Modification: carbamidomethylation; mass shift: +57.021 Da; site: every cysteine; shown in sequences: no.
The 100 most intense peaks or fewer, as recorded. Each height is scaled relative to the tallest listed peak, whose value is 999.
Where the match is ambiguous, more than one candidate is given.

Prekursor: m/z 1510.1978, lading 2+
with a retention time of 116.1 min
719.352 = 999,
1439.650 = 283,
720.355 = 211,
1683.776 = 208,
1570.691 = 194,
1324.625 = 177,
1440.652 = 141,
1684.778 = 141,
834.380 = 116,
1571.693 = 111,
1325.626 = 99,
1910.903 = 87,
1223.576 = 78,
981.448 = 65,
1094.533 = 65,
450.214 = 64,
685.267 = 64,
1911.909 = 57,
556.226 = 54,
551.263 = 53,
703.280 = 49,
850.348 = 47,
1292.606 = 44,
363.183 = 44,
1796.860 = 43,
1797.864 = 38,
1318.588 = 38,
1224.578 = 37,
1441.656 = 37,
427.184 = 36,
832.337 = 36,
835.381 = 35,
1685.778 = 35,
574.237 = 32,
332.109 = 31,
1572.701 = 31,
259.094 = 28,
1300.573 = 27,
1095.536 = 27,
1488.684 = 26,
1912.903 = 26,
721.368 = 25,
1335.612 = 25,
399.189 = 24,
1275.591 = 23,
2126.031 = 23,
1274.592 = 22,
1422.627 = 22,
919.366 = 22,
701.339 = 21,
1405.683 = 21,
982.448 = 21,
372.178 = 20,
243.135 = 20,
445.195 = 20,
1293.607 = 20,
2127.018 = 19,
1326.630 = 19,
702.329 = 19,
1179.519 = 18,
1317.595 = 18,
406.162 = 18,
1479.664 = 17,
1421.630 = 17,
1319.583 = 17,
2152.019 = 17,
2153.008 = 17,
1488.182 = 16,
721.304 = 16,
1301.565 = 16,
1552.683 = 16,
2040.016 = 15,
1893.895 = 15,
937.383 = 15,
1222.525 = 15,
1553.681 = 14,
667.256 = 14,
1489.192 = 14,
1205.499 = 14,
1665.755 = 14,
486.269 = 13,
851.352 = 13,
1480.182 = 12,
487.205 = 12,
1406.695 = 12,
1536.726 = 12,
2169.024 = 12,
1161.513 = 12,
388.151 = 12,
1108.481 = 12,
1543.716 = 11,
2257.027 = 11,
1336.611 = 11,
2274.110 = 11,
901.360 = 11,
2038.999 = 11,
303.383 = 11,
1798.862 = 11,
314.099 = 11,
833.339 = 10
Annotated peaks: -
Suggested sequence: unknown
Neutral mass: 3018.381 Da

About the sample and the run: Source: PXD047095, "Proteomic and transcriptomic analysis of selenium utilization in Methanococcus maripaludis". In terms of species, the sample is from Methanococcus maripaludis. The protein sample was treated with trypsin for digestion. The measurements used Q Exactive as the mass spectrometer and HCD for fragmentation.